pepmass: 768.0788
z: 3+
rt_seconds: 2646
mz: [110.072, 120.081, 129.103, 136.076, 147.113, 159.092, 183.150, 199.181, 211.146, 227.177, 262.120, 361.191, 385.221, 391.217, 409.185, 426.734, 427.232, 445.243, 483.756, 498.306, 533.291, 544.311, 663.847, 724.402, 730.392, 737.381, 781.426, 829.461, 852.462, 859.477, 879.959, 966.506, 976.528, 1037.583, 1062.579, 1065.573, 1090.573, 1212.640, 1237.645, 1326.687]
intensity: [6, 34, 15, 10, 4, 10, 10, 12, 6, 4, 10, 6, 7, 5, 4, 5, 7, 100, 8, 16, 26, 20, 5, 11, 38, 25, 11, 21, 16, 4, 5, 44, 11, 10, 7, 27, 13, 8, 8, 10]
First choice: RLDLPEGANVFNFVWVPGGSK
Certainty: secure
Elemental formula: C107H160N28O29
Theoretical neutral mass: 2301.1906 Da
Mass error: +10.4 ppm
Matched intensity: 92%
From protein: FG-GAP repeat protein (DVU_3190, Q725K4)
Taxon: Nitratidesulfovibrio vulgaris
Labelled peaks:
- y1 +K, 147.113
- y5, 445.243
- y6 +V, 544.311
- y7 +W, 730.392
- y8 +V, 829.461
- y9 +F, 976.528
- y10 +N, 1090.573
- y11 +F, 1237.645
- b3 +RLD, 385.221
- b4 +L, 498.306
- b6 +PE, 724.402
- b7 +G, 781.426
- b7(2+), 391.217
- b8 +A, 852.462
- b8(2+), 426.734
- b9 +N, 966.506
- b9(2+), 483.756
- b10 +V, 1065.573
- b10(2+), 533.291
- b11 +F, 1212.640
- b12 +N, 1326.687
- b12(2+), 663.847
- b13(2+) +F, 737.381
- b15(2+) +VW, 879.959
- y1-H2O, 129.103
- y5-H2O, 427.232
- a10, 1037.583
- internal LP-CO, 183.150
- internal LP, 211.146
- internal FN, 262.120
- internal NVF, 361.191
- F immonium, 120.081
- W immonium, 159.092

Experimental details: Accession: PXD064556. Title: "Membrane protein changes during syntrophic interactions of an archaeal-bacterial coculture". Species listed for the study: Nitratidesulfovibrio vulgaris str. Hildenborough and Methanococcus maripaludis S2. Recorded for this sample: material: whole cells; medium: CCMA medium, anaerobic, 37 °C; time: stationary phase. Cleavage enzyme: trypsin. Mass spectrometer Orbitrap Exploris 480, fragmentation HCD.